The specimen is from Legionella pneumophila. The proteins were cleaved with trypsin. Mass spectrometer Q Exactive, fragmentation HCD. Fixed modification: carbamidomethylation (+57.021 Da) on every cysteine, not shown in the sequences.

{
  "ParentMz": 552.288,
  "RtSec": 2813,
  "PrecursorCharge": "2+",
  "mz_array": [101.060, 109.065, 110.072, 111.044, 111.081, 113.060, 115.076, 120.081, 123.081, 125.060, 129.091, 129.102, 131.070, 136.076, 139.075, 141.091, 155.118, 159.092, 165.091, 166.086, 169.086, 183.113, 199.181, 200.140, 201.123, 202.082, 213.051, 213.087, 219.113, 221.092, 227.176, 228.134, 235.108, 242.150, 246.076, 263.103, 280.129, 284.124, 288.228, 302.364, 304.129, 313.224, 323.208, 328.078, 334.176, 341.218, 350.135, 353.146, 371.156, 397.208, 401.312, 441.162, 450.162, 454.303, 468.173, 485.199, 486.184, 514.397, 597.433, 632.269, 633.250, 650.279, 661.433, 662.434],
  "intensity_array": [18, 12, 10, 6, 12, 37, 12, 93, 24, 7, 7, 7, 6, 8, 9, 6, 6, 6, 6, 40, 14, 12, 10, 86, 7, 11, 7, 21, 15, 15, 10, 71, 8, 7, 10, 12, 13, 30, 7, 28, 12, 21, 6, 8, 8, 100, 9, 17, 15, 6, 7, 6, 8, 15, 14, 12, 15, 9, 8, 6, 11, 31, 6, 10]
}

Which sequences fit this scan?
NLLIPDASNF (good)

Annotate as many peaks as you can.
341.22 is b3, 120.08 is imm F, 200.14 is a2, 228.13 is b2, 166.09 is y1, 650.28 is y6, 284.12 is int PDA, 213.09 is int PD, 313.22 is a3, 371.16 is int PDAS, 454.30 is b4, 280.13 is y2, 263.10 is y2-17, 485.20 is int PDASN, 202.08 is int SN, 633.25 is y6-17, 199.18 is int LL-28, 227.18 is int LL, 350.14 is y3-17, 632.27 is y6-18, 323.21 is b3-18, 397.21 is int IPDA

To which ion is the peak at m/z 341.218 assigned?
At m/z 341.218: b3, corresponding to the first 3 residues (NLL), charge 1+.